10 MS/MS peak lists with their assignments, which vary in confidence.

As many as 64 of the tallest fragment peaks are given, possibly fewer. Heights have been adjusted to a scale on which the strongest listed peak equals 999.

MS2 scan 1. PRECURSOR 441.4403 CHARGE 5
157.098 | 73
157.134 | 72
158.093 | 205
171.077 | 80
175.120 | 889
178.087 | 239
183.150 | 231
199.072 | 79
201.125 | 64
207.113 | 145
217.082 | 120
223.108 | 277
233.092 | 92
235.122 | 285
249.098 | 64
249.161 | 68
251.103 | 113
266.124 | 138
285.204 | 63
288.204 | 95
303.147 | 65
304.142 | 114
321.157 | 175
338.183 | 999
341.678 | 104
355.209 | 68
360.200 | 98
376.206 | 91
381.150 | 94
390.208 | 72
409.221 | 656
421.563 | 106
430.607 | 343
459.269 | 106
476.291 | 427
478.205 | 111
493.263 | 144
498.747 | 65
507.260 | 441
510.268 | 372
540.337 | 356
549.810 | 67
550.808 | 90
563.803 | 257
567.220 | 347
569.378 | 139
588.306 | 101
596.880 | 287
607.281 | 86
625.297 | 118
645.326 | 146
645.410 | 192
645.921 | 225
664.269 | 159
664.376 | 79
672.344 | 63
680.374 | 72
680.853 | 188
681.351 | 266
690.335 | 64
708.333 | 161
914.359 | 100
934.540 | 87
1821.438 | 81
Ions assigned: 158.093 y1-NH3, 175.120 y1, 223.108 a2, 233.092 b2-H2O, 251.103 b2, 288.204 y2, 381.150 HQD internal, 430.607 y11 3+, 476.291 y8 2+, 478.205 PHQD internal, 540.337 y9 2+, 569.378 y5, 596.880 y10 2+, 645.410 y11 2+, 664.269 PHQDAD internal, 664.376 PREPAI internal, 914.359 b8, 934.540 y8-NH3
Candidate peptides:
  YSPHQDADPLKPREPAIIR (fairly high)
Formula: C98H155N29O29
Matched intensity: 34%
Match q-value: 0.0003

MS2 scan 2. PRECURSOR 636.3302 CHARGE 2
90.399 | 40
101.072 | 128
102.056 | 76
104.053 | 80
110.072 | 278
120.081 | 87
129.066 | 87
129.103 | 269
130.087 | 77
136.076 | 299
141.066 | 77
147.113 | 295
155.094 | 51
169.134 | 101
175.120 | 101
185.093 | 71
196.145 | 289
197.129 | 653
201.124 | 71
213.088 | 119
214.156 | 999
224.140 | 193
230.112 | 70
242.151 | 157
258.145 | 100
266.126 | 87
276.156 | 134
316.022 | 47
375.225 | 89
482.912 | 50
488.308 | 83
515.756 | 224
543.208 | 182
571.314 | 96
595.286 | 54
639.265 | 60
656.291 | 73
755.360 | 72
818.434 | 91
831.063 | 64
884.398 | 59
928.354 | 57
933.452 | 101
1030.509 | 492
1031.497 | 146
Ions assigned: 101.072 a1, 102.056 imm(E), 129.103 y1-H2O, 130.087 y1-NH3, 147.113 y1, 185.093 PD-CO internal, 213.088 PD internal, 214.156 a2, 224.140 b2-H2O, 242.151 b2, 258.145 y2-H2O, 276.156 y2, 375.225 y3, 488.308 y4, 515.756 y9 2+, 543.208 PDSNE internal, 656.291 PDSNEI internal, 818.434 y7, 933.452 y8, 1030.509 y9
Candidate peptides:
  QLPDSNEIVEK (high)
Formula: C54H90N14O21
Matched intensity: 56%
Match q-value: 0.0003

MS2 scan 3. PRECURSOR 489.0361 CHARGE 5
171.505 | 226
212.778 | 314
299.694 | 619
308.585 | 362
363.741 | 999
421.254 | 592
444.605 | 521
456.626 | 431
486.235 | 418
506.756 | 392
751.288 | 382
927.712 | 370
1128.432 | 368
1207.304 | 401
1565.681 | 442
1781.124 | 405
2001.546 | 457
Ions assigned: 363.741 y6 2+, 421.254 y7 2+, 486.235 b4, 751.288 b12 2+
Candidate peptides:
  EREAENFHEEDDVDVRPARK (low)

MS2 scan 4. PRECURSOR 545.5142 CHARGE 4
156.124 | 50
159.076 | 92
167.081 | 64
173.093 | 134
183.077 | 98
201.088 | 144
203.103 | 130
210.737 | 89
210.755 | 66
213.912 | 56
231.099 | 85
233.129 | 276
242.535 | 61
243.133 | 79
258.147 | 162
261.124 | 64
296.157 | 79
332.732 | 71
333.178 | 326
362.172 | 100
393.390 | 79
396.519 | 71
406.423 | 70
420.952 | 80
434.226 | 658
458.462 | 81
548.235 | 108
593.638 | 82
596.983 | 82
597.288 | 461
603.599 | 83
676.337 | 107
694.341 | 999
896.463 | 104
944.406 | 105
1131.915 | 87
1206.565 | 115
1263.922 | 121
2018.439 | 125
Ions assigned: 159.076 TG internal, 173.093 a2, 183.077 b2-H2O, 201.088 b2, 233.129 PY-CO internal, 243.133 LE internal, 258.147 y2-H2O, 261.124 PY internal, 296.157 b3-H2O, 333.178 y3, 362.172 PYT internal, 434.226 y4, 548.235 PYTGE internal, 597.288 y5, 676.337 y6-H2O, 694.341 y6
Candidate peptides:
  EALEHKDREDYVPYTGEK (fairly high)
Formula: C95H143N25O34
Matched intensity: 67%
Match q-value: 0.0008

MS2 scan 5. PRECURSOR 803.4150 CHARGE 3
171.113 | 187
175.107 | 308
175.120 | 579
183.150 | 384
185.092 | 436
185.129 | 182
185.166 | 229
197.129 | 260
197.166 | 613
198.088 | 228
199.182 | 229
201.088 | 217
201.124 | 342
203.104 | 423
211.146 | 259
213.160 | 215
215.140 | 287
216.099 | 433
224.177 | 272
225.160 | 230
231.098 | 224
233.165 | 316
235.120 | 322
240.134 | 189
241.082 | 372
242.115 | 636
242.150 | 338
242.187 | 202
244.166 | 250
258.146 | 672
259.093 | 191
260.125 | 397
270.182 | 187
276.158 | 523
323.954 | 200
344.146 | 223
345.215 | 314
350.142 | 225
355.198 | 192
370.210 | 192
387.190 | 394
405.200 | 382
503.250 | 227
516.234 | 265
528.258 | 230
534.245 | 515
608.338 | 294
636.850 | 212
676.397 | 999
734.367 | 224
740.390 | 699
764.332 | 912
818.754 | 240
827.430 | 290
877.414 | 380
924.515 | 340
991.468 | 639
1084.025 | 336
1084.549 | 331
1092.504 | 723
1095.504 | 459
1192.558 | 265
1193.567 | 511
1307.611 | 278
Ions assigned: 203.104 y3 2+, 224.177 b2-H2O, 225.160 b2-NH3, 242.187 b2, 258.146 y2-H2O, 276.158 y2, 387.190 y3-H2O, 405.200 y3, 516.234 y4-H2O, 534.245 y4, 608.338 b10 2+, 764.332 y6, 877.414 y7, 991.468 y8, 1084.025 y18 2+, 1092.504 y9, 1193.567 y10
Candidate peptides:
  KLLEDRIAEFTTNLTEEEEK (fairly high)
Formula: C104H170N26O39
Matched intensity: 34%
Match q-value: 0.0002

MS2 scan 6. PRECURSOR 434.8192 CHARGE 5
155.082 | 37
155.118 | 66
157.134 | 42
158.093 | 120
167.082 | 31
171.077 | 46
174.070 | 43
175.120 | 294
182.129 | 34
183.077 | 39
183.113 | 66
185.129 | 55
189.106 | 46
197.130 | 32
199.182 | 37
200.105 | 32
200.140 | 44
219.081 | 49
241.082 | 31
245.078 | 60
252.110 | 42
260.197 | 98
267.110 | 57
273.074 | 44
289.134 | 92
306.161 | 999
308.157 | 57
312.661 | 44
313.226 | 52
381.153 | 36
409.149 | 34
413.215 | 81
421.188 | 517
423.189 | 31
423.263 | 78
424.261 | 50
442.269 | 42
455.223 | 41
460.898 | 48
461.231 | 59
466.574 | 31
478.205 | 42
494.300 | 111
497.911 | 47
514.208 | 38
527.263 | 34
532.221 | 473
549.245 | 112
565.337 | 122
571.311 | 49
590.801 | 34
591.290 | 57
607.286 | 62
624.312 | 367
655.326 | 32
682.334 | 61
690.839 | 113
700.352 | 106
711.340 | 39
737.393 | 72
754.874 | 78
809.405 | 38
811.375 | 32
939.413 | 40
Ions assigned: 157.134 AL-CO internal, 158.093 y1-NH3, 175.120 y1, 182.129 b2-H2O, 183.113 b2-NH3, 185.129 AL internal, 200.105 AQ internal, 200.140 b2, 252.110 NH internal, 267.110 HE internal, 289.134 y2-NH3, 306.161 y2, 313.226 b3, 381.153 NHE internal, 421.188 y3, 424.261 b4-H2O, 442.269 b4, 460.898 b12 3+, 461.231 b12 3+ iso1, 532.221 y4-NH3, 549.245 y4, 571.311 b5, 590.801 b10 2+, 655.326 b11 2+, 690.839 b12 2+, 700.352 b6, 754.874 b13 2+
Candidate peptides:
  KALEEETKNHEAQIQDMR (high)
Formula: C89H148N28O33S
Matched intensity: 62%
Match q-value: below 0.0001

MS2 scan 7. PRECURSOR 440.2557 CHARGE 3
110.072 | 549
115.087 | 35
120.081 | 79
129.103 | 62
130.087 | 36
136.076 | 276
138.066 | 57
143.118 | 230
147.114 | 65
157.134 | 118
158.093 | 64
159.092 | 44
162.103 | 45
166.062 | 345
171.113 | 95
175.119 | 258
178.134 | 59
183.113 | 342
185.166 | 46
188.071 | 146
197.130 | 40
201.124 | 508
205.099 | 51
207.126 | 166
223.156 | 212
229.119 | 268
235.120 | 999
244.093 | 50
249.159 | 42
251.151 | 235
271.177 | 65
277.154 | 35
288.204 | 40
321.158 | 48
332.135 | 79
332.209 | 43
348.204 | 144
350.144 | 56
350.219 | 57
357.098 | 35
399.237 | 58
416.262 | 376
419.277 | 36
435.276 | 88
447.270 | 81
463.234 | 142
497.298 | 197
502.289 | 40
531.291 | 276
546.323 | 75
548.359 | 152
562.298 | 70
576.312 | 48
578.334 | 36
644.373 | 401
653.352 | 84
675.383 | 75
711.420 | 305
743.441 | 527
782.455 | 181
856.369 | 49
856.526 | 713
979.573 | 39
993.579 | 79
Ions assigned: 110.072 imm(H), 158.093 y1-NH3, 175.119 y1, 201.124 a2, 207.126 PH-CO internal, 223.156 HL-CO internal, 229.119 b2, 235.120 PH internal, 244.093 DQ internal, 251.151 HL internal, 271.177 y2-NH3, 288.204 y2, 348.204 PHL internal, 350.144 DPH internal, 350.219 HLV internal, 399.237 y3-NH3, 416.262 y3, 447.270 PHLV internal, 463.234 b4, 497.298 y8 2+, 531.291 y4, 576.312 b5, 644.373 y5, 675.383 b6, 743.441 y6, 856.526 y7, 993.579 y8
Candidate peptides:
  LDPHLVLDQLR (high)
Formula: C59H99N17O17
Matched intensity: 65%
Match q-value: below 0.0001

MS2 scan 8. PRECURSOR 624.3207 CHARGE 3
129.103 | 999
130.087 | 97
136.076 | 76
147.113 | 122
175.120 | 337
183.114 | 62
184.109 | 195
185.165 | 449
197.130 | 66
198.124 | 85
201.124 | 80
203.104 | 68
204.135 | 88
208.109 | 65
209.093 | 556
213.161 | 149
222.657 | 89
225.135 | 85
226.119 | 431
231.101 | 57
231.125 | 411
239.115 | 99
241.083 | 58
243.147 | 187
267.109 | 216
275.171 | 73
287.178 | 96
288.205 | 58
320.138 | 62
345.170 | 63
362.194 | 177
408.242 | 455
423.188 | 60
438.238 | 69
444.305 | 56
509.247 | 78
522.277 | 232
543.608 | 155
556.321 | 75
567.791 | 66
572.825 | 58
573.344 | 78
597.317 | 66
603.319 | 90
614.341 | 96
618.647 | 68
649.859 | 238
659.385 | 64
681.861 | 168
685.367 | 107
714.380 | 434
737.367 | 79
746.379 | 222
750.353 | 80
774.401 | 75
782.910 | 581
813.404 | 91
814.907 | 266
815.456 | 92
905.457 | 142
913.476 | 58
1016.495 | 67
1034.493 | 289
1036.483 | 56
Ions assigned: 175.120 y1, 222.657 y3 2+, 225.135 b2-H2O, 226.119 b2-NH3, 243.147 b2, 287.178 y4 2+, 288.205 y2, 362.194 b3-H2O, 408.242 y6 2+, 444.305 y3, 509.247 b4, 543.608 y13 3+, 556.321 y4-NH3, 572.825 y9 2+, 573.344 y4, 618.647 prec-NH3 3+, 649.859 y11-CH4SO 2+, 681.861 y11 2+, 685.367 y5-NH3, 714.380 y12-CH4SO 2+, 737.367 y12-H2O 2+, 746.379 y12 2+, 782.910 y13-CH4SO 2+, 814.907 y13 2+, 913.476 y7-NH3
Candidate peptides:
  NKHEAM[+15.9949]ITDLEERLR (high)
Formula: C77H131N25O27S
Matched intensity: 44%
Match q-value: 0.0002

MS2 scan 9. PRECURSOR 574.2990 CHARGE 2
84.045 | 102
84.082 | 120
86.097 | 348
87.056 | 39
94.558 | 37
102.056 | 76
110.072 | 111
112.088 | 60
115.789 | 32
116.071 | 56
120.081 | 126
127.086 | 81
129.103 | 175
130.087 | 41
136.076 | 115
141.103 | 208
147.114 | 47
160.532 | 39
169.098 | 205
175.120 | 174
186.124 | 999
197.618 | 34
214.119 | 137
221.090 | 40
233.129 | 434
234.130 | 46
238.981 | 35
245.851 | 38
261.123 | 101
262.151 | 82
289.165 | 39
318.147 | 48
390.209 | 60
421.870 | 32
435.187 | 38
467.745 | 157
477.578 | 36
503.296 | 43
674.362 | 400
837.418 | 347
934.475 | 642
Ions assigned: 84.045 imm(Q-NH3), 86.097 imm(L/I), 87.056 a1, 112.088 imm(R-NH3), 136.076 imm(Y), 175.120 y1, 186.124 a2, 214.119 b2, 233.129 PY-CO internal, 261.123 PY internal, 262.151 y2, 318.147 PYG internal, 390.209 y3, 467.745 y8 2+, 503.296 y4, 674.362 y6, 837.418 y7, 934.475 y8
Candidate peptides:
  NVPYGNIQSR (high)
Formula: C49H78N16O16
Matched intensity: 72%
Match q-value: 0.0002

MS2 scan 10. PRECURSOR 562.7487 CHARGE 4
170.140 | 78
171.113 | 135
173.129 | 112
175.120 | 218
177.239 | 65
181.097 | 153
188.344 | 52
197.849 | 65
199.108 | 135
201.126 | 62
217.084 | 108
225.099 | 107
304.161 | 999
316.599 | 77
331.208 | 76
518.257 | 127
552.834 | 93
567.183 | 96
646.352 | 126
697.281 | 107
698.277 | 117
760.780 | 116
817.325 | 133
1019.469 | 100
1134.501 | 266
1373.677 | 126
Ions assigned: 171.113 TP-CO internal, 173.129 TV-CO internal, 175.120 y1, 181.097 TP-H2O internal, 199.108 TP internal, 201.126 TV internal, 217.084 SE internal, 225.099 SH internal, 304.161 y2, 518.257 y4, 646.352 y5, 817.325 b7, 1019.469 y8, 1134.501 y9
Candidate peptides:
  C[+71.0371]TSHSETPTVDDEEKVDER (fairly high)
Formula: C89H142N26O40S
Matched intensity: 72%
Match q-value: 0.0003

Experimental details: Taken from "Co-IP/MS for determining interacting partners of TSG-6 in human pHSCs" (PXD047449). In terms of species, the sample is from Homo sapiens. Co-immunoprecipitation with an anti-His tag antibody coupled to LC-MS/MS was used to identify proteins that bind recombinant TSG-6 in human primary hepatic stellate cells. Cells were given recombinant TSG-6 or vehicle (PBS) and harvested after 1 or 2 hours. The sample: material: primary hepatic stellate cells; treatment: vehicle (PBS); time: 2 h; extract: anti-His tag co-immunoprecipitation. The peptides result from digestion with trypsin. Setup: Orbitrap Fusion, HCD.